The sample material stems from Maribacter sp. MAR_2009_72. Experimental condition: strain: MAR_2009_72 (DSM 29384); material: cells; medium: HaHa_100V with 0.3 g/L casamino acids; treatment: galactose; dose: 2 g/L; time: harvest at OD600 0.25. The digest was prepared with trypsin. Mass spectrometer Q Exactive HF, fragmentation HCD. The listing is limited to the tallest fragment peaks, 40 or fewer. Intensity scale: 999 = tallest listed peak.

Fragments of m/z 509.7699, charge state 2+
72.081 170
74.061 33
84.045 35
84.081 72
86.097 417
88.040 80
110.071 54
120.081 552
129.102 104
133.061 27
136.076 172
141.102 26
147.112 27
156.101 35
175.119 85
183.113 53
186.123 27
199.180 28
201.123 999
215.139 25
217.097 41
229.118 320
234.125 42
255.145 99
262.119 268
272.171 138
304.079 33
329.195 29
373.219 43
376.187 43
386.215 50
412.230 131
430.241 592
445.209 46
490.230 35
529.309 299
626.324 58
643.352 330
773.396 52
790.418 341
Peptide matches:
- DIFNVGTPR, probability 0.99
Modified residues: none
Formula: C45H71N13O14
Calculated monoisotopic mass: 1017.5243 Da
Precursor mass error: +0.9 ppm
Bonds covered: 7 of 8
What each peak is: 72.081 -> Imm-V, 74.061 -> Imm-T, 86.097 -> Imm-L/I, 88.040 -> a1, 120.081 -> Imm-F, 175.119 -> y1, 201.123 -> a2, 229.118 -> b2, 234.125 -> internal FN-CO, 255.145 -> y2-NH3, 262.119 -> internal FN, 272.171 -> y2, 373.219 -> y3, 376.187 -> b3, 412.230 -> y4-H2O, 430.241 -> y4, 490.230 -> b4, 529.309 -> y5, 626.324 -> y6-NH3, 643.352 -> y6, 773.396 -> y7-NH3, 790.418 -> y7